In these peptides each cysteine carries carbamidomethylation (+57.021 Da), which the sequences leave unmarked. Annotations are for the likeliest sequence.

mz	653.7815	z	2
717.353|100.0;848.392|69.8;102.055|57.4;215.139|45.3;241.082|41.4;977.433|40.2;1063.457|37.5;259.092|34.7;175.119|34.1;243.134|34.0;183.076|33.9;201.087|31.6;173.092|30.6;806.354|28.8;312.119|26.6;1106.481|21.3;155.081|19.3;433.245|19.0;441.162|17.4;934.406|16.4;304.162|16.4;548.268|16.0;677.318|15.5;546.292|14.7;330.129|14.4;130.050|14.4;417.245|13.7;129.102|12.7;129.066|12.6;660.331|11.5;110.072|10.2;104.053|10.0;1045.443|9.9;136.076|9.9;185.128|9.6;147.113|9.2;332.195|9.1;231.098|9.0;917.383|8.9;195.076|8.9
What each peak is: 175.119 y1, 304.162 y2, 417.245 y3, 546.292 y4, 660.331 y5, 717.353 y6, 848.392 y7, 977.433 y8, 1106.481 y9, 201.087 b2, 330.129 b3, 183.076 b2-H2O, 312.119 b3-H2O, 441.162 b4-H2O, 102.055 a1, 173.092 a2, 215.139 EL-CO internal, 231.098 EQ[Deamidated]-CO internal, 241.082 EQ[Deamidated]-H2O internal, 243.134 EL internal, 259.092 EQ[Deamidated] internal, 104.053 immonium M
Top hit: EAEQ[Deamidated]MGNELER
Confidence: high, 99%
Mods: deamidation on Q4
Error: -1.7 ppm
Matched intensity: 73%
Cleavages seen: 9 of 10
Protein match: Nuclear mitotic apparatus protein 1 (NUMA1, Q14980)
Residues: 973-983
Organism: Homo sapiens
Order not shown by the fragments: E1-A2

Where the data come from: Species: Homo sapiens. Sample conditions: material: formalin-fixed paraffin-embedded tumor tissue; clinical group: diffuse large B-cell lymphoma; mixed: patient tumor and super-SILAC cell line standard; extract: tryptic peptides, strong anion exchange fractionation. The proteins underwent trypsin digestion. Note that fragmentation was by HCD.